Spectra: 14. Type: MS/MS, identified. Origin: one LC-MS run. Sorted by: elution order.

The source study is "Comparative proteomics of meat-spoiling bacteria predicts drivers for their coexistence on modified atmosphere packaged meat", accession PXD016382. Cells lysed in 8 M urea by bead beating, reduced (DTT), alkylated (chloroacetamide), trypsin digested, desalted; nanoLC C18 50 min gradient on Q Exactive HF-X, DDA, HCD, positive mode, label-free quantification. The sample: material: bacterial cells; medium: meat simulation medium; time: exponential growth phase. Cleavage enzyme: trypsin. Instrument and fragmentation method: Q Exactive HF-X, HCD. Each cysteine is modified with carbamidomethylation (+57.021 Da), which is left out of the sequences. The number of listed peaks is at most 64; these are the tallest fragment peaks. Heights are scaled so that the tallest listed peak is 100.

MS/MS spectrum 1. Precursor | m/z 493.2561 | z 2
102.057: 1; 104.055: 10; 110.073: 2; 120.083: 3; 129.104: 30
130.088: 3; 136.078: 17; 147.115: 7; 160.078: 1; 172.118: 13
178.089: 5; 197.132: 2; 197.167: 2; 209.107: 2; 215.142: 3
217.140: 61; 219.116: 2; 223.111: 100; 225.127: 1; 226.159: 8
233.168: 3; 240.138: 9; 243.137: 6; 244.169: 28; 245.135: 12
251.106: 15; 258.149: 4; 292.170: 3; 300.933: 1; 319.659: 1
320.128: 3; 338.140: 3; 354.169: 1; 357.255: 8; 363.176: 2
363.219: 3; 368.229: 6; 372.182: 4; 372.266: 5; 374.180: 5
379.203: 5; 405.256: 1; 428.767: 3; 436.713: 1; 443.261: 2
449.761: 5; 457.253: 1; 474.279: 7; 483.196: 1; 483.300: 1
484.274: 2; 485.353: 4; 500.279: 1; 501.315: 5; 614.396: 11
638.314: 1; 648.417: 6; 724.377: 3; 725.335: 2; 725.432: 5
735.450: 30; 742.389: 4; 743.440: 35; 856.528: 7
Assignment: LFSHYYR
Confidence: fairly high
Other candidates: none
Formula: C48H64N12O11; Precursor error: +16.1 ppm; Organism: Brochothrix thermosphacta
Matched peaks:
| m/z | ion |
|---|---|
| 638.314 | y(4) |
| 319.659 | y(4)++ |
| 725.335 | y(5) |
| 363.176 | y(5)++ |
| 436.713 | y(6)++ |
| 354.169 | y(5)-H2O++ |
| 233.168 | a(2) |
| 110.073 | imm H |
| 120.083 | imm F |
| 136.078 | imm Y |
Probable second peptide in the scan: SYSYKLPK (2+, m/z 493.28): y(1) 147.115, y(2) 244.169, b(2) 251.106, b(3) 338.140, y(3) 357.255, y(4) 485.353, y(5) 648.417, y(6) 735.450, b(6) 742.389

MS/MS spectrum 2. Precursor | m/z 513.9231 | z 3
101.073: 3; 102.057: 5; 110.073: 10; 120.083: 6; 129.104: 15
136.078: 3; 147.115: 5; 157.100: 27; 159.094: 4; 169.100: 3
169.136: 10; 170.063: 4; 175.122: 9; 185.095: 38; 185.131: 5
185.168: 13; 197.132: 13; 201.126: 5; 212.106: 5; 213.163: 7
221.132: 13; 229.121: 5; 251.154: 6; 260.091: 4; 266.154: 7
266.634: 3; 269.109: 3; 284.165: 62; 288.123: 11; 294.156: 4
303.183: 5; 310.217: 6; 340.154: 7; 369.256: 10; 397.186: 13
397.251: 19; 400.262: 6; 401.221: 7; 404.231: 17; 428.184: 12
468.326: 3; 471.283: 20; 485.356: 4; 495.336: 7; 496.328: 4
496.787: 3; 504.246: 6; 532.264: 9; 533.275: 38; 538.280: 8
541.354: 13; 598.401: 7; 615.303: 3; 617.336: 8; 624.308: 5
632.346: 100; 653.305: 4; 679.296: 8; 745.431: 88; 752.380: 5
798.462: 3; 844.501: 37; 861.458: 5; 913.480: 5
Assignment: LRDM(ox)M(ox)PFIDQNK
Confidence: fairly high
Other candidates: none
Formula: C65H106N18O21S2; Precursor error: +16.4 ppm; Organism: Brochothrix thermosphacta
Matched peaks:
| m/z | ion |
|---|---|
| 147.115 | y(1) |
| 504.246 | y(4) |
| 617.336 | y(5) |
| 861.458 | y(7) |
| 532.264 | b(4) |
| 266.634 | b(4)++ |
| 679.296 | b(5) |
| 340.154 | b(5)++ |
| 129.104 | y(1)-H2O |
| 615.303 | b(5)-CH4SO |
| 101.073 | imm Q |
| 120.083 | imm F |
Probable second peptide in the scan: SPVIVETGAR (2+, m/z 514.80): y(1) 175.122, b(2) 185.095, b(3) 284.165, y(3) 303.183, b(4) 397.251, y(4) 404.231, y(5) 533.275, y(6) 632.346, y(7) 745.431, y(8) 844.501

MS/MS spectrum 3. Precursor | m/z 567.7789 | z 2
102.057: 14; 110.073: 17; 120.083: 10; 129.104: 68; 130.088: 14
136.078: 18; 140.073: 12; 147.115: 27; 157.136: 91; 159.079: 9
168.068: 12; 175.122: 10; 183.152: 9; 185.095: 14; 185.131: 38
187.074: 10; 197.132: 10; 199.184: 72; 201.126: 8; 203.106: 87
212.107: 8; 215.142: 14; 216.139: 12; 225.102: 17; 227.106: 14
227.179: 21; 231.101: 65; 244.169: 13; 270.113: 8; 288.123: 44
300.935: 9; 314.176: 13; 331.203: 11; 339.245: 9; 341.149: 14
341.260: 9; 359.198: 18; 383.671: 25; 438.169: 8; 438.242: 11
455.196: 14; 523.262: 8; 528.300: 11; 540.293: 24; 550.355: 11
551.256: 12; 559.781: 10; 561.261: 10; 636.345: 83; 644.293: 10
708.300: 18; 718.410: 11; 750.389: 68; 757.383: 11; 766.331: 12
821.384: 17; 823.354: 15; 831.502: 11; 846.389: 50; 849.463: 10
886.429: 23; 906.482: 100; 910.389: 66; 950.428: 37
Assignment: AIEIM(ox)DDSPK
Confidence: high
Other candidates: none
Formula: C47H79N11O19S; Precursor error: +13.9 ppm; Organism: Brochothrix thermosphacta
Matched peaks:
| m/z | ion |
|---|---|
| 147.115 | y(1) |
| 244.169 | y(2) |
| 331.203 | y(3) |
| 561.261 | y(5) |
| 708.300 | y(6) |
| 821.384 | y(7) |
| 950.428 | y(8) |
| 185.131 | b(2) |
| 314.176 | b(3) |
| 129.104 | y(1)-H2O |
| 130.088 | y(1)-NH3 |
| 757.383 | y(7)-CH4SO |
| 886.429 | y(8)-CH4SO |
| 157.136 | a(2) |
| 102.057 | imm E |

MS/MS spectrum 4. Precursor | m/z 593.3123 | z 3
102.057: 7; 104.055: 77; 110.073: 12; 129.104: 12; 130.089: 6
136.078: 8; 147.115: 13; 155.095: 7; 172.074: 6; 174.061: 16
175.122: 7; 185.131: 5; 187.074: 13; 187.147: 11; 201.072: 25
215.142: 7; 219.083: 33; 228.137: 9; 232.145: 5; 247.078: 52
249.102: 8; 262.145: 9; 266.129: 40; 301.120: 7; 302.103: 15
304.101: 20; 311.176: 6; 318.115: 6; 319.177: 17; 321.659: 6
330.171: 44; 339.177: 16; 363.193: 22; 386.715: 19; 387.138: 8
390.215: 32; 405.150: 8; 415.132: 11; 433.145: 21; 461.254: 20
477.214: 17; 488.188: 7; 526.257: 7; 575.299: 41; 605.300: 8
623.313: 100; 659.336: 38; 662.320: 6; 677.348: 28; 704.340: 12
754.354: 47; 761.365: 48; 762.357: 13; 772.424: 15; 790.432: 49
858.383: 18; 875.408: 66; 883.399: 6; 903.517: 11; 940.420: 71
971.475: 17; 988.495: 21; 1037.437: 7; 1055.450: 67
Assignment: HQPNVTIINGENAASGR
Confidence: high
Other candidates: none
Formula: C73H120N26O26; Precursor error: +15.9 ppm; Organism: Brochothrix thermosphacta
Matched peaks:
| m/z | ion |
|---|---|
| 175.122 | y(1) |
| 232.145 | y(2) |
| 319.177 | y(3) |
| 390.215 | y(4) |
| 461.254 | y(5) |
| 575.299 | y(6) |
| 704.340 | y(7) |
| 761.365 | y(8) |
| 875.408 | y(9) |
| 988.495 | y(10) |
| 266.129 | b(2) |
| 677.348 | b(6) |
| 339.177 | b(6)++ |
| 790.432 | b(7) |
| 903.517 | b(8) |
| 659.336 | b(12)++ |
| 858.383 | y(9)-NH3 |
| 971.475 | y(10)-NH3 |
| 249.102 | b(2)-NH3 |
| 330.171 | b(6)-H2O++ |
| 772.424 | b(7)-H2O |
| 386.715 | b(7)-H2O++ |
| 172.074 | NG internal |
| 187.074 | GE internal |
| 187.147 | TI-CO internal |
| 215.142 | TI internal |
| 228.137 | IN internal |
| 301.120 | NGE internal |
| 311.176 | PNV internal |
| 102.057 | imm E |
| 110.073 | imm H |
Probable second peptide in the scan: MDGEMPYTDK (2+, m/z 593.75): y(1) 147.115, b(2) 247.078, y(2) 262.145, b(3) 304.101, y(3) 363.193, b(4) 433.145, y(4) 526.257, y(5) 623.313, y(6) 754.354, y(7) 883.399, y(8) 940.420, y(9) 1055.450

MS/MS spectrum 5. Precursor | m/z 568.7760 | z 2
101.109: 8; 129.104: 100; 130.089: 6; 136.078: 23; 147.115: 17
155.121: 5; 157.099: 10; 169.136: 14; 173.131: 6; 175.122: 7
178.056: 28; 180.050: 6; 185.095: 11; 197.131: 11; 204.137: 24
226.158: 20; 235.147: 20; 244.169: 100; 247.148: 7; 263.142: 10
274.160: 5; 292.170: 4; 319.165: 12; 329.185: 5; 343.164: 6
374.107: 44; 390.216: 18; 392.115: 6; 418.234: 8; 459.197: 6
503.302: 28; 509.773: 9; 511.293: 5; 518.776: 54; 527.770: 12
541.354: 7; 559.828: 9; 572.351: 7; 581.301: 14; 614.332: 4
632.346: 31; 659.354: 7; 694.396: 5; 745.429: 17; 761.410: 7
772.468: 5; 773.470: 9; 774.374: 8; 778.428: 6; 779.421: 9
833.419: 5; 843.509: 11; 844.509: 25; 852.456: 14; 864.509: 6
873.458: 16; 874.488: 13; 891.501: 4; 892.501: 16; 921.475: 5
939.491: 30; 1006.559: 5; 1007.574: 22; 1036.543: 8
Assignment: EDM(ox)LELTNR
Confidence: high
Other candidates: none
Formula: C45H77N13O19S; Precursor error: +17.1 ppm
Matched peaks:
| m/z | ion |
|---|---|
| 175.122 | y(1) |
| 390.216 | y(3) |
| 503.302 | y(4) |
| 632.346 | y(5) |
| 745.429 | y(6) |
| 392.115 | b(3) |
| 614.332 | y(5)-H2O |
| 374.107 | b(3)-H2O |
Probable second peptide in the scan: VPSGTIYVDGK (2+, m/z 568.31): y(1) 147.115, b(2) 197.131, y(2) 204.137, y(3) 319.165, y(4) 418.234, y(5) 581.301, y(8) 852.456, y(9) 939.491, y(10) 1036.543

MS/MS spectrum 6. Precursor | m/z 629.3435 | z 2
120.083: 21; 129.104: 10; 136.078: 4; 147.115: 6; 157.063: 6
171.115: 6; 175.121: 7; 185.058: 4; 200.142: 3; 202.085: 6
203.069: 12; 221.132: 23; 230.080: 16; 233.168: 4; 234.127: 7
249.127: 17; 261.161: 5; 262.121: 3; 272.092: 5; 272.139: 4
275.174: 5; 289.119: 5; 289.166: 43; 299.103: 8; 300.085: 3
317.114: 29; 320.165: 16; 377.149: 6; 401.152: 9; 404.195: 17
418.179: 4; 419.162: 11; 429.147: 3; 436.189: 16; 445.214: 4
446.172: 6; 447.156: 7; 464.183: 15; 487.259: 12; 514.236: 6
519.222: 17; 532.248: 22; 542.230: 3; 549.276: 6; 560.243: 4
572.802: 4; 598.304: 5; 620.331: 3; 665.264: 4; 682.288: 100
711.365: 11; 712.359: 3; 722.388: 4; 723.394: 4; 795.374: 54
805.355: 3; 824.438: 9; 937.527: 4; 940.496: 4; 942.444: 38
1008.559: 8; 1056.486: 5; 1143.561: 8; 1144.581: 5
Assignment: IGFTQLAEHNK
Confidence: fairly high
Other candidates: none
Formula: C56H88N16O17; Precursor error: +16.8 ppm; Organism: Brochothrix thermosphacta
Matched peaks:
| m/z | ion |
|---|---|
| 147.115 | y(1) |
| 261.161 | y(2) |
| 598.304 | y(5) |
| 940.496 | y(8) |
| 1144.581 | y(10) |
| 572.802 | y(10)++ |
| 171.115 | b(2) |
| 129.104 | y(1)-H2O |
| 620.331 | parent-H2O++ |
| 120.083 | imm F |

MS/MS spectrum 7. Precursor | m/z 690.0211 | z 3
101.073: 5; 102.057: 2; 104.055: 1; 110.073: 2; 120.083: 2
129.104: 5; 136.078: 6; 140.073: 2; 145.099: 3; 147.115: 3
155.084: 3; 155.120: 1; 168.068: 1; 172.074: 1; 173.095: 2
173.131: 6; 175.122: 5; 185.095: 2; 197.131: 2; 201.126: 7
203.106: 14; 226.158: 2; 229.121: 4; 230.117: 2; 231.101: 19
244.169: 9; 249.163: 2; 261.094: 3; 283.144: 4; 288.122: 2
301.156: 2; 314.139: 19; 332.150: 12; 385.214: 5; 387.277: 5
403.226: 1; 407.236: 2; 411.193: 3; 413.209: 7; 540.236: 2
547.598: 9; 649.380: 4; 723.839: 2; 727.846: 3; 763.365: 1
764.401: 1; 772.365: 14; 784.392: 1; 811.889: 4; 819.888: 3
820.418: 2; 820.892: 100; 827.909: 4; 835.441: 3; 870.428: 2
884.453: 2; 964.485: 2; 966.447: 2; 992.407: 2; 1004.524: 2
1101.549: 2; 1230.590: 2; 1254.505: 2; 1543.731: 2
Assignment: ATQLSINGQYHDLGYYPK
Confidence: fairly high
Other candidates: none
Formula: C94H138N24O29; Precursor error: +17.1 ppm
Matched peaks:
| m/z | ion |
|---|---|
| 147.115 | y(1) |
| 244.169 | y(2) |
| 407.236 | y(3) |
| 727.846 | y(12)++ |
| 784.392 | y(13)++ |
| 827.909 | y(14)++ |
| 884.453 | y(15)++ |
| 173.095 | b(2) |
| 301.156 | b(3) |
| 129.104 | y(1)-H2O |
| 226.158 | y(2)-H2O |
| 155.084 | b(2)-H2O |
| 283.144 | b(3)-H2O |
| 145.099 | a(2) |
| 101.073 | imm Q |
| 110.073 | imm H |
| 136.078 | imm Y |
Probable second peptide in the scan: TETVPPTDEHEADFDIVR (3+, m/z 691.00): y(1) 175.122, b(2) 231.101, b(3) 332.150, y(3) 387.277, y(5) 649.380, y(6) 764.401, y(7) 835.441, y(8) 964.485, y(9) 1101.549, y(10) 1230.590, y(13) 1543.731

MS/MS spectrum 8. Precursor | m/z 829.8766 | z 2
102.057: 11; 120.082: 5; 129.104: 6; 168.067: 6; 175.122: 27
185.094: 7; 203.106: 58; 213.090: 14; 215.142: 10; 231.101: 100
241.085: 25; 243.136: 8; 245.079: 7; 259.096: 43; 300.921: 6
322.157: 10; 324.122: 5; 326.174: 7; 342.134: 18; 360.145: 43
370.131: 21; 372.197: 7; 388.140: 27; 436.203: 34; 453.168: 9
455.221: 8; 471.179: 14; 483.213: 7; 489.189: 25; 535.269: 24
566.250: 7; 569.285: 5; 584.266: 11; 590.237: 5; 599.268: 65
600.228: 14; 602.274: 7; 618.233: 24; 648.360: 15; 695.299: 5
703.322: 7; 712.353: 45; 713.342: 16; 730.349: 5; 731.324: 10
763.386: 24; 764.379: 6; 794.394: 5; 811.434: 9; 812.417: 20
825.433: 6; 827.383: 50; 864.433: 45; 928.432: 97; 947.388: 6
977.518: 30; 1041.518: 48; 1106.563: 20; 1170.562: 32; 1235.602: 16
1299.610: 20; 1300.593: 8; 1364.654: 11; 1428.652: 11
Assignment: TEEEELTDIYNM(ox)R
Confidence: high
Other candidates: none
Formula: C68H107N17O29S; Precursor error: +14.8 ppm; Organism: Brochothrix thermosphacta
Matched peaks:
| m/z | ion |
|---|---|
| 175.122 | y(1) |
| 322.157 | y(2) |
| 436.203 | y(3) |
| 599.268 | y(4) |
| 712.353 | y(5) |
| 827.383 | y(6) |
| 928.432 | y(7) |
| 1041.518 | y(8) |
| 1170.562 | y(9) |
| 1299.610 | y(10) |
| 1428.652 | y(11) |
| 231.101 | b(2) |
| 360.145 | b(3) |
| 489.189 | b(4) |
| 618.233 | b(5) |
| 731.324 | b(6) |
| 535.269 | y(4)-CH4SO |
| 648.360 | y(5)-CH4SO |
| 763.386 | y(6)-CH4SO |
| 864.433 | y(7)-CH4SO |
| 977.518 | y(8)-CH4SO |
| 1106.563 | y(9)-CH4SO |
| 1235.602 | y(10)-CH4SO |
| 1364.654 | y(11)-CH4SO |
| 213.090 | b(2)-H2O |
| 342.134 | b(3)-H2O |
| 471.179 | b(4)-H2O |
| 600.228 | b(5)-H2O |
| 203.106 | a(2) |
| 590.237 | a(5) |
| 703.322 | a(6) |
| 215.142 | LT internal |
| 241.085 | EE-H2O internal |
| 243.136 | EL internal |
| 259.096 | EE internal |
| 370.131 | EEE-H2O internal |
| 388.140 | EEE internal |
| 102.057 | imm E |

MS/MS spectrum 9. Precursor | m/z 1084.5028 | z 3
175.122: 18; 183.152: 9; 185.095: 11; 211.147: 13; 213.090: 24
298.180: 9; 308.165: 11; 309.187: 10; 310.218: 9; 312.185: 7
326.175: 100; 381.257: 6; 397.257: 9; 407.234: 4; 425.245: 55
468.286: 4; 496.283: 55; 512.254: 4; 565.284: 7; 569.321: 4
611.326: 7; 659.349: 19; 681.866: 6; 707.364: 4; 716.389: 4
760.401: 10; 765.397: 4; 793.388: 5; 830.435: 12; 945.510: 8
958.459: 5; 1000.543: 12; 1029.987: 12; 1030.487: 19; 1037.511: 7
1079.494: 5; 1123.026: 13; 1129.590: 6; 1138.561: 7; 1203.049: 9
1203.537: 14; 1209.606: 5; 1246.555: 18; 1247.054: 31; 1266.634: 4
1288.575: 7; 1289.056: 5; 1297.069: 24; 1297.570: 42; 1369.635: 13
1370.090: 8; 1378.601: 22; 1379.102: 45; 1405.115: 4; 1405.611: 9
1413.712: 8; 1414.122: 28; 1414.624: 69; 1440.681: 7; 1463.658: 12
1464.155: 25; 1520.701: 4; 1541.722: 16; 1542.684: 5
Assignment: DPIVAYTSCGEGSSNQGDFHEGINFASVHR
Confidence: high
Other candidates: none
Formula: C138H203N41O49S; Precursor error: +15.1 ppm
Matched peaks:
| m/z | ion |
|---|---|
| 175.122 | y(1) |
| 312.185 | y(2) |
| 569.321 | y(5) |
| 716.389 | y(6) |
| 830.435 | y(7) |
| 1000.543 | y(9) |
| 1129.590 | y(10) |
| 1266.634 | y(11) |
| 1413.712 | y(12) |
| 707.364 | y(12)++ |
| 793.388 | y(14)++ |
| 1029.987 | y(19)++ |
| 1123.026 | y(21)++ |
| 1203.049 | y(22)++ |
| 1246.555 | y(23)++ |
| 1297.069 | y(24)++ |
| 1378.601 | y(25)++ |
| 1414.122 | y(26)++ |
| 1463.658 | y(27)++ |
| 213.090 | b(2) |
| 326.175 | b(3) |
| 425.245 | b(4) |
| 496.283 | b(5) |
| 659.349 | b(6) |
| 760.401 | b(7) |
| 1288.575 | y(24)-NH3++ |
| 1370.090 | y(25)-NH3++ |
| 1405.115 | y(26)-H2O++ |
| 1405.611 | y(26)-NH3++ |
| 308.165 | b(3)-H2O |
| 407.234 | b(4)-H2O |
| 185.095 | a(2) |
| 298.180 | a(3) |
| 468.286 | a(5) |
| 183.152 | PI-CO internal |
| 211.147 | PI internal |
| 310.218 | PIV internal |
| 381.257 | PIVA internal |
| 1030.487 | y(19)++ M+1 |
| 1247.054 | y(23)++ M+1 |
| 1297.570 | y(24)++ M+1 |
| 1379.102 | y(25)++ M+1 |
| 1414.624 | y(26)++ M+1 |
| 1464.155 | y(27)++ M+1 |

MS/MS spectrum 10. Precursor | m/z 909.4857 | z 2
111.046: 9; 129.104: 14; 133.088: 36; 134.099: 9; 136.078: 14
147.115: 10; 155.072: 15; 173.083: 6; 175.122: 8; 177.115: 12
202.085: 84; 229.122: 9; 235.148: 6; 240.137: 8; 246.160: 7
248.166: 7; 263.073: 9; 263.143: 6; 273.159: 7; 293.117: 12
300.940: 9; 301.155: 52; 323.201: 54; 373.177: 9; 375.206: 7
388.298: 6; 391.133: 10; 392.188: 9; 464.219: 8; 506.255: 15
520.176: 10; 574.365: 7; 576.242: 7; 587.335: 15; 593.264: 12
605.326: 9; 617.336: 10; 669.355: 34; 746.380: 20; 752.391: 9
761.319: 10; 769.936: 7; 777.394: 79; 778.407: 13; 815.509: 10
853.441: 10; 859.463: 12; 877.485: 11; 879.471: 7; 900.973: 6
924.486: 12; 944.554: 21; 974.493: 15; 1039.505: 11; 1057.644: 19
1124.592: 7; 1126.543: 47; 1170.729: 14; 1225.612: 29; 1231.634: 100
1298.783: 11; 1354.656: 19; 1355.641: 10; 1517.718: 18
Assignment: DM(ox)QEQLIELQADLKK
Confidence: fairly high
Other candidates: none
Formula: C77H132N20O28S; Precursor error: +18.0 ppm; Organism: Brochothrix thermosphacta
Matched peaks:
| m/z | ion |
|---|---|
| 147.115 | y(1) |
| 388.298 | y(3) |
| 574.365 | y(5) |
| 815.509 | y(7) |
| 944.554 | y(8) |
| 1057.644 | y(9) |
| 1170.729 | y(10) |
| 1298.783 | y(11) |
| 263.073 | b(2) |
| 391.133 | b(3) |
| 520.176 | b(4) |
| 761.319 | b(6) |
| 129.104 | y(1)-H2O |
| 769.936 | y(13)-NH3++ |
| 877.485 | parent-CH4SO++ |
| 900.973 | parent-NH3++ |
Probable second peptide in the scan: SNVYEVSDATFVEETK (2+, m/z 909.44): b(2) 202.085, y(2) 248.166, b(3) 301.155, b(4) 464.219, y(4) 506.255, b(5) 593.264, y(5) 605.326, y(6) 752.391, y(7) 853.441, y(8) 924.486, y(9) 1039.505, y(10) 1126.543, y(11) 1225.612, y(12) 1354.656, y(13) 1517.718

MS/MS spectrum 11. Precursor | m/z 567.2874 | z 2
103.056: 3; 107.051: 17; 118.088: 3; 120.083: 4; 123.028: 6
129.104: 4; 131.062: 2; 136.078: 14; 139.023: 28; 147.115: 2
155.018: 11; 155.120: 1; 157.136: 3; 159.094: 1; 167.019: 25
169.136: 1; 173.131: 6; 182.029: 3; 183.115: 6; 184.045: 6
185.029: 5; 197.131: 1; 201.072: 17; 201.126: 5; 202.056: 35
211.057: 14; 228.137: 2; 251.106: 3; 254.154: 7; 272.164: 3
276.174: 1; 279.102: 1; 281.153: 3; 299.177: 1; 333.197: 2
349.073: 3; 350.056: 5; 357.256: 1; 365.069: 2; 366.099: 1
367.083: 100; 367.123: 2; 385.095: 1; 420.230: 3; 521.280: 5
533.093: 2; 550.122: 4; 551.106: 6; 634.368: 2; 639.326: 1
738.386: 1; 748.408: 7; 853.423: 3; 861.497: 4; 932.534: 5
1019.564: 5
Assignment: FKESFVDYV
Confidence: fairly high
Other candidates: none
Formula: C55H76N10O16; Precursor error: +14.3 ppm
Matched peaks:
| m/z | ion |
|---|---|
| 118.088 | y(1) |
| 281.153 | y(2) |
| 276.174 | b(2) |
| 639.326 | b(5) |
| 738.386 | b(6) |
| 853.423 | b(7) |
| 120.083 | imm F |
| 136.078 | imm Y |
Probable second peptide in the scan: LSAINITSWK (2+, m/z 566.83): y(1) 147.115, b(2) 201.126, b(3) 272.164, y(2) 333.197, y(3) 420.230, y(4) 521.280, y(5) 634.368, y(6) 748.408, y(7) 861.497, y(8) 932.534, y(9) 1019.564

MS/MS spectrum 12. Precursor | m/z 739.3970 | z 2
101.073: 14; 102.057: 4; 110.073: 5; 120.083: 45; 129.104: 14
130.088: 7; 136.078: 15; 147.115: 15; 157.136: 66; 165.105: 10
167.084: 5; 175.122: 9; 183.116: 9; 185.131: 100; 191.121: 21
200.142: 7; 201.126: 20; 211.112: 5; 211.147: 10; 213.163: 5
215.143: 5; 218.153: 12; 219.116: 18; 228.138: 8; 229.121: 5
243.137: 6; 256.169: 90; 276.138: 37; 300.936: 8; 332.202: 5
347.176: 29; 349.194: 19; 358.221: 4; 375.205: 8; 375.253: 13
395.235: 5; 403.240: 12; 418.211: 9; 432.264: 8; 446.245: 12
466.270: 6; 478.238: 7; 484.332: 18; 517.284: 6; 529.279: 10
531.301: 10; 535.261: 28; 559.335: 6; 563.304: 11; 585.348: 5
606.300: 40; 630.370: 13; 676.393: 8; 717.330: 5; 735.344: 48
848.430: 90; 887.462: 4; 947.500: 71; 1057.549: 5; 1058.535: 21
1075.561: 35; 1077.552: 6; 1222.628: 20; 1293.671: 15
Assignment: ALAFQVIEAGEMAK
Confidence: fairly high
Other candidates: none
Formula: C66H108N16O20S; Precursor error: +10.0 ppm
Matched peaks:
| m/z | ion |
|---|---|
| 147.115 | y(1) |
| 218.153 | y(2) |
| 349.194 | y(3) |
| 478.238 | y(4) |
| 535.261 | y(5) |
| 606.300 | y(6) |
| 735.344 | y(7) |
| 848.430 | y(8) |
| 947.500 | y(9) |
| 1075.561 | y(10) |
| 1222.628 | y(11) |
| 1293.671 | y(12) |
| 185.131 | b(2) |
| 256.169 | b(3) |
| 403.240 | b(4) |
| 531.301 | b(5) |
| 630.370 | b(6) |
| 129.104 | y(1)-H2O |
| 130.088 | y(1)-NH3 |
| 200.142 | y(2)-H2O |
| 201.126 | y(2)-NH3 |
| 717.330 | y(7)-H2O |
| 1057.549 | y(10)-H2O |
| 1058.535 | y(10)-NH3 |
| 529.279 | y(10)-H2O++ |
| 157.136 | a(2) |
| 191.121 | AF-CO internal |
| 213.163 | VI internal |
| 215.143 | IE-CO internal |
| 219.116 | AF internal |
| 228.138 | QV internal |
| 243.137 | IE internal |
| 276.138 | FQ internal |
| 332.202 | LAF internal |
| 347.176 | AFQ internal |
| 446.245 | AFQV internal |
| 101.073 | imm Q |
| 102.057 | imm E |
| 120.083 | imm F |

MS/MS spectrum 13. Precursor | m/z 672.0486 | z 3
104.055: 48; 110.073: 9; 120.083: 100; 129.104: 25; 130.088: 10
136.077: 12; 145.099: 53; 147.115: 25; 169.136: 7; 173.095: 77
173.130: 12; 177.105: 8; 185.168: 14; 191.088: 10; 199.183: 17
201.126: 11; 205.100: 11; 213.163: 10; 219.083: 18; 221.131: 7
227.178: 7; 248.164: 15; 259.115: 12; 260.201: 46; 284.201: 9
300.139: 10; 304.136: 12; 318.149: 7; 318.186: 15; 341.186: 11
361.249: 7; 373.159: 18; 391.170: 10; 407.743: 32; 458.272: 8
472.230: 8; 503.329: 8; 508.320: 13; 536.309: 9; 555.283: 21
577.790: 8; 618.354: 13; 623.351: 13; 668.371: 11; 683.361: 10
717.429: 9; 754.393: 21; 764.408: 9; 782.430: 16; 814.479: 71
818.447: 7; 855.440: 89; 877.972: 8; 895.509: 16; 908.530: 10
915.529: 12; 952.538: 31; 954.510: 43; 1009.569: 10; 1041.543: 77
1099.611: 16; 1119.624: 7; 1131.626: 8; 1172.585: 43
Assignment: FGLIHDVLGFTPVDKDLK
Confidence: high
Other candidates: none
Formula: C95H148N22O26; Precursor error: +15.1 ppm
Matched peaks:
| m/z | ion |
|---|---|
| 147.115 | y(1) |
| 260.201 | y(2) |
| 503.329 | y(4) |
| 618.354 | y(5) |
| 717.429 | y(6) |
| 814.479 | y(7) |
| 407.743 | y(7)++ |
| 915.529 | y(8) |
| 458.272 | y(8)++ |
| 1119.624 | y(10) |
| 205.100 | b(2) |
| 318.186 | b(3) |
| 683.361 | b(6) |
| 782.430 | b(7) |
| 895.509 | b(8) |
| 952.538 | b(9) |
| 1099.611 | b(10) |
| 877.972 | b(16)++ |
| 129.104 | y(1)-H2O |
| 130.088 | y(1)-NH3 |
| 177.105 | a(2) |
| 284.201 | GLI internal |
| 555.283 | PVDKD internal |
| 668.371 | PVDKDL internal |
| 110.073 | imm H |
| 120.083 | imm F |
Probable second peptide in the scan: TAMSVTMDFLTK (2+, m/z 672.84): b(2) 173.095, y(2) 248.164, b(3) 304.136, y(3) 361.249, b(4) 391.170, y(4) 508.320, y(5) 623.351, y(6) 754.393, y(7) 855.440, y(8) 954.510, y(9) 1041.543, y(10) 1172.585

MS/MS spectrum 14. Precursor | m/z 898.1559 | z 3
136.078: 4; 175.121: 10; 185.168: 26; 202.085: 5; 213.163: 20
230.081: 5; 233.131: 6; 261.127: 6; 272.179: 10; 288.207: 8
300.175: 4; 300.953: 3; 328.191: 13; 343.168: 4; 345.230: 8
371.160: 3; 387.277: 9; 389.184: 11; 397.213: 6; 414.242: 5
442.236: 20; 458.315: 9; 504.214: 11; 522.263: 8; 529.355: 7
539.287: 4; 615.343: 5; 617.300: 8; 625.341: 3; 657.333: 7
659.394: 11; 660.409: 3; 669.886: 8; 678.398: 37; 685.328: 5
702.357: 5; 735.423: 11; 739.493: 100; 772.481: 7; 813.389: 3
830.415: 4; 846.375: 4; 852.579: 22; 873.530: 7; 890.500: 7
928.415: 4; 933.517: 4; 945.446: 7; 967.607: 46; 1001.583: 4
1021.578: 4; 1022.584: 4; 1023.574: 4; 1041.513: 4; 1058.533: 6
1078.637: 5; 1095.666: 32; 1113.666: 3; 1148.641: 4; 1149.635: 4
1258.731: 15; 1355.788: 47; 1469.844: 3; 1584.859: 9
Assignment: WIAPIHIVEDQLEM(ox)QTLSQVGLR
Confidence: fairly high
Other candidates: none
Formula: C120H194N32O36S; Precursor error: +15.0 ppm; Organism: Brochothrix thermosphacta
Matched peaks:
| m/z | ion |
|---|---|
| 175.121 | y(1) |
| 288.207 | y(2) |
| 345.230 | y(3) |
| 659.394 | y(6) |
| 772.481 | y(7) |
| 873.530 | y(8) |
| 1001.583 | y(9) |
| 300.175 | b(2) |
| 272.179 | a(2) |